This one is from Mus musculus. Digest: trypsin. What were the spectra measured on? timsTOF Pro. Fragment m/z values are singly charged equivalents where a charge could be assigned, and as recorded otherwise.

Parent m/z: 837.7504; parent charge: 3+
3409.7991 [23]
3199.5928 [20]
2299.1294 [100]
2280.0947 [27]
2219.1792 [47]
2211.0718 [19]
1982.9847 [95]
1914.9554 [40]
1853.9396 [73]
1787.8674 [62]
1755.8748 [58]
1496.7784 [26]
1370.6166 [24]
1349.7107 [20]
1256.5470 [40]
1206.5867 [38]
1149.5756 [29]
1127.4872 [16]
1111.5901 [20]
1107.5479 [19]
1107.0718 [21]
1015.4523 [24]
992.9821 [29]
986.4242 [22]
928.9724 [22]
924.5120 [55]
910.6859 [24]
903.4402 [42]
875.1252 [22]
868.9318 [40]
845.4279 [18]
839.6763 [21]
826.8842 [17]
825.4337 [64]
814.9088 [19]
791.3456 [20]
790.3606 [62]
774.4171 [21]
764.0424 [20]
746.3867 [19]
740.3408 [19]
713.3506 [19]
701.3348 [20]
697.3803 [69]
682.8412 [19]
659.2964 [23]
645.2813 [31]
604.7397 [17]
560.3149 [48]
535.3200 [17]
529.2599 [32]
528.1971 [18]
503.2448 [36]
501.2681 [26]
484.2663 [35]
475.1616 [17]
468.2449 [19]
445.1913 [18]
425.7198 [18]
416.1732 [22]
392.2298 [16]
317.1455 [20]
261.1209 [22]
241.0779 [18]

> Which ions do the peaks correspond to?
y4 at 560.3149, y5 +H at 697.3803, y6 +Q at 825.4337, y7 +V at 924.5120, y13 at 1496.7784, y16 +VEE at 1853.9396, y17 +E at 1982.9847, y19 +DI at 2211.0718, y20²⁺ +S at 1149.5756, y21²⁺ +N at 1206.5867, b4 at 416.1732, b5 +I at 529.2599, b9 at 1015.4523, y15-H2O²⁺ at 868.9318, y20-H2O at 2280.0947, b7-NH3 at 740.3408, a5 at 501.2681, SDIE internal at 445.1913

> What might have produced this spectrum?
VNSDIEVEESEAVSVVQHWLNK [99%]

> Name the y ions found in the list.
y4, y5, y6, y7, y13, y16, y17, y19, y20 and y21.

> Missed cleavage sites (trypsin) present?
Missed sites: 0.

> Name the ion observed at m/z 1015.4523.
The ion b9 gives the peak at m/z 1015.4523; it corresponds to the first 9 residues (VNSDIEVEE), charge 1+.